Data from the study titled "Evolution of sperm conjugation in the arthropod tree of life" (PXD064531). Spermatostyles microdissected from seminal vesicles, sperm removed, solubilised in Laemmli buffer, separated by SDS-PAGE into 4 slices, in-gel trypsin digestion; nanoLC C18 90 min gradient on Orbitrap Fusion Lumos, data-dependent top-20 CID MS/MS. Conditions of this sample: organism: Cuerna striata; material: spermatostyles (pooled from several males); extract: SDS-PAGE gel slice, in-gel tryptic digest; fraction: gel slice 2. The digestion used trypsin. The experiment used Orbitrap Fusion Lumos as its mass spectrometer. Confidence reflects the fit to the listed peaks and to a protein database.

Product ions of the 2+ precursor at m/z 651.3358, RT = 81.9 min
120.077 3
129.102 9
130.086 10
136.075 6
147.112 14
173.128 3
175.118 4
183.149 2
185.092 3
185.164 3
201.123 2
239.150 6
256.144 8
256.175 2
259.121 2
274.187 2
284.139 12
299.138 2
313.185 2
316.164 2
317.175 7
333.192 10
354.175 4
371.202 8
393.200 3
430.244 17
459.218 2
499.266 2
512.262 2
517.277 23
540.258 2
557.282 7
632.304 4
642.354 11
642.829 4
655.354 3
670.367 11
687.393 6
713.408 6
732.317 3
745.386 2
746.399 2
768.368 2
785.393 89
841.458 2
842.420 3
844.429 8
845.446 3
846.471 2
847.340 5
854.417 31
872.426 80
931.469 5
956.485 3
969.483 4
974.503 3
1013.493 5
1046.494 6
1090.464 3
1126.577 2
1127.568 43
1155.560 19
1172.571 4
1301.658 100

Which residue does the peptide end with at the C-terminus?
K (lysine).

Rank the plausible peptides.
VRDWLDSPWK
How sure: 0.99

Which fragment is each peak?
[(129.10, "y1-18"), (130.09, "y1-17"), (147.11, "y1"), (185.09, "internal-SP"), (239.15, "b2-17"), (256.14, "internal-PW-28"), (256.18, "b2"), (284.14, "internal-PW"), (316.16, "y2-17"), (333.19, "y2"), (354.18, "b3-17"), (371.20, "b3"), (393.20, "b6^2+"), (430.24, "y3"), (499.27, "y4-18"), (517.28, "y4"), (540.26, "b4-17"), (557.28, "b4"), (632.30, "y5"), (670.37, "b5"), (745.39, "y6"), (768.37, "b6-17"), (785.39, "b6"), (844.43, "a7"), (854.42, "b7-18"), (872.43, "b7"), (931.47, "y7"), (969.48, "b8"), (1046.49, "y8"), (1127.57, "a9"), (1155.56, "b9"), (1301.66, "prec")]

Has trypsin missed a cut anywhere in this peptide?
Yes, 1: after R2.

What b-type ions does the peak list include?
b2, b3, b4, b5, b6, b7, b8 and b9.